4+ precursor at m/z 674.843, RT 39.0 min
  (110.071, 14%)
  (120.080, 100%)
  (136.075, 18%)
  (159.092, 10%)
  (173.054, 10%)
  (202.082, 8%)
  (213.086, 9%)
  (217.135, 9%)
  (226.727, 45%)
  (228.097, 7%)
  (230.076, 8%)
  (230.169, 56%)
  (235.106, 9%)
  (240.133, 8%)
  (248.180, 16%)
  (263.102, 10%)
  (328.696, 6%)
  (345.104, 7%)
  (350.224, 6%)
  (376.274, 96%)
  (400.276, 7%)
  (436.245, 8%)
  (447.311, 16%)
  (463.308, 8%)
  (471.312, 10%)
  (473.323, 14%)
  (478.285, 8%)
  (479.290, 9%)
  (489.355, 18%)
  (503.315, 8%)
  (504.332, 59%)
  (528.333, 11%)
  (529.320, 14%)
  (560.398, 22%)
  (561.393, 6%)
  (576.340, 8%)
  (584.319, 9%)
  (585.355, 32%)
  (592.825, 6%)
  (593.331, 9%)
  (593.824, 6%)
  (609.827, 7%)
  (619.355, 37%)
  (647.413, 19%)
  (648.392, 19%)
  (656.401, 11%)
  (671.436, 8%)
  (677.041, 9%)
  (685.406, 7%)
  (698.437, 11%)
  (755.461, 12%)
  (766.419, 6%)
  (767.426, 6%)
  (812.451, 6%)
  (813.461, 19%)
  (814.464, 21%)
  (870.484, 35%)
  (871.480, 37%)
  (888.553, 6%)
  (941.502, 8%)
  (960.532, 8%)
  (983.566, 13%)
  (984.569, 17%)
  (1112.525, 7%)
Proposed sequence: (tmt)-GLAGGLN(deam)GLNSSAMIDGGDFDGAK(tmt)
Conf.: 98%
Formula: C109[13C]8H188N28[15N]2O40S | Monoisotopic mass: 2695.3529 Da | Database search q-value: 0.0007 | Neutral mass: 2695.343 Da | Residues the ladder does not order: G1-L2, N10-D19
Interpreted peaks: immonium F = 120.080; int. N(deam)G = 173.054; int. NS = 202.082; int. DGG = 230.076; tag ion = 230.169; int. DF-CO = 235.106; int. DF = 263.102; int. DGGD = 345.104; y1 = 376.274; b2 = 400.276; y2 = 447.311; b3 = 471.312; y3 = 504.332; b4 = 528.333; b5 = 585.355; y4 = 619.355; b6 = 698.437; y5 = 766.419; b7 = 813.461; b8 = 870.484; b8+i = 871.480; b9 = 983.566

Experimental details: Sample from Arabidopsis thaliana. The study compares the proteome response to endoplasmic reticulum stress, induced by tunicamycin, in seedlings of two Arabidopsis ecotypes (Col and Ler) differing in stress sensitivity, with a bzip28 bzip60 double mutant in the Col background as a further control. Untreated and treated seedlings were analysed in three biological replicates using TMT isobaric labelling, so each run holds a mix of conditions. Digestion enzyme: trypsin. How were the spectra acquired? On Q Exactive, using HCD.